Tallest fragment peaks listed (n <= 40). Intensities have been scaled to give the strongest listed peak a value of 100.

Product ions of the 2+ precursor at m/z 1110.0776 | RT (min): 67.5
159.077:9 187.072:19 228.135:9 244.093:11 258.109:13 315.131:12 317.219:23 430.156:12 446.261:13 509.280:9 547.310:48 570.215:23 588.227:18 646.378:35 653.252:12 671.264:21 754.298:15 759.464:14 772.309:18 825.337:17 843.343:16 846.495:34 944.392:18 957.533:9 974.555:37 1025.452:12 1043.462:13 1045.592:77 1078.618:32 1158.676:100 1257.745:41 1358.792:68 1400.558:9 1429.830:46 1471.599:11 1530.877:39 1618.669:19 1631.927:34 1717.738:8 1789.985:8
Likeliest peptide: DAAGDGTTTATVLAQSIVTEGLK
ID confidence: confident, 99%
Theoretical neutral mass: 2218.1329 Da | Mass error: +3.5 ppm | Intensity explained: 84% | Backbone bonds with an ion: 18 of 22 | Organism: Photorhabdus laumondii | Neutral mass: 2218.141 Da | Residues whose order the peaks leave open: D1-A2, G6-T7, G21-K23
What each peak is: 317.219 y3 +GLK | 446.261 y4 +E | 547.310 y5 +T | 646.378 y6 +V | 759.464 y7 +I | 846.495 y8 +S | 974.555 y9 +Q | 1045.592 y10 +A | 1158.676 y11 +L | 1257.745 y12 +V | 1358.792 y13 +T | 1429.830 y14 +A | 1530.877 y15 +T | 1631.927 y16 +T | 1789.985 y18 +GT | 187.072 b2 +DA | 258.109 b3 +A | 315.131 b4 +G | 430.156 b5 +D | 588.227 b7 +GT | 957.533 y9-NH3 | 570.215 b7-H2O | 671.264 b8-H2O | 772.309 b9-H2O | 843.343 b10-H2O | 944.392 b11-H2O | 1043.462 b12-H2O | 159.077 a2 | 244.093 int. AGD

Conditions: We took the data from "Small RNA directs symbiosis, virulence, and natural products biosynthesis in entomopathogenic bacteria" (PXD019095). The biological material was derived from Photorhabdus laumondii. The sample was digested using trypsin. Which instrument? Q Exactive.